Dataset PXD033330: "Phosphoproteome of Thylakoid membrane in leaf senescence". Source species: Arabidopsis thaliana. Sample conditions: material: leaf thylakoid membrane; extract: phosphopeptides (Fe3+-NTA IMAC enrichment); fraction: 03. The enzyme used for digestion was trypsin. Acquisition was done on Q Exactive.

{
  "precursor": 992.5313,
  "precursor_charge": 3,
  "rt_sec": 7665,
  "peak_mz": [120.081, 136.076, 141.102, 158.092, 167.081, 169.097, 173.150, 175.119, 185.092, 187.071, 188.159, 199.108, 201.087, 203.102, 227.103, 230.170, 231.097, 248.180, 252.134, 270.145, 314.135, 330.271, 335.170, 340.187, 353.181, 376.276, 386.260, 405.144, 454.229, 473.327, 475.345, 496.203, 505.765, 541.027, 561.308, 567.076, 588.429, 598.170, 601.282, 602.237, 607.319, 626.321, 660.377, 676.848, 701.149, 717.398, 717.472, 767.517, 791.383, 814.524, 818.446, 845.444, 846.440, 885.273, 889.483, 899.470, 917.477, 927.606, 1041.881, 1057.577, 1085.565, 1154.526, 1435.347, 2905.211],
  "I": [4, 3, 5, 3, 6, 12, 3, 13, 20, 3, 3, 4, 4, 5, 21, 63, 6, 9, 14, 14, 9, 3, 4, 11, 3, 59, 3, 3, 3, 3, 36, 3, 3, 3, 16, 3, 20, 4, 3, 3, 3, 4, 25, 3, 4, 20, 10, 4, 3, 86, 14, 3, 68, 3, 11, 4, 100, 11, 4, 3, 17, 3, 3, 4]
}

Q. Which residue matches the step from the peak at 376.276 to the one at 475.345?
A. The gap is 99.069, which matches valine (V), residue mass 99.068.

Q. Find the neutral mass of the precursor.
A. 2974.572 Da, which is the difference m/z − 1.00728 multiplied by 3.

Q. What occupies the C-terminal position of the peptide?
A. K, lysine.

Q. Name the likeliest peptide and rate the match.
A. (+229.16)-TTEVGEAPATTTEAETTELPEIVK(+229.16) (secure, 99%)

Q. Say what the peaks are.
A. y1 at 376.276, y2 at 475.345, y3 at 588.429, y4 at 717.472, y5 at 814.524, y6 at 927.606, b3 at 561.308, b4 at 660.377, b5 at 717.398, b6 at 846.440, b7 at 917.477, b9 at 1085.565, b7-18 at 899.470, a6 at 818.446, a7 at 889.483, a9 at 1057.577, int AP-28 at 141.102, int AP at 169.097, int TT-18 at 185.092, int GE at 187.071, int PE-28 at 199.108, int EA at 201.087, int TT at 203.102, int PE at 227.103, int TE at 231.097, int PAT-18 at 252.134, int PAT at 270.145, int ELP at 340.187, int PATTTE at 601.282, cleaved tag at 230.170

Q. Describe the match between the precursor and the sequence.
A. +2.7 ppm, based on a calculated m/z of 992.5286.

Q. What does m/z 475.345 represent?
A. The ion y2 accounts for m/z 475.345: the last 2 residues (VK), charge 1+.

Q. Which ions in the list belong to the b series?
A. b3, b4, b5, b6, b7 and b9.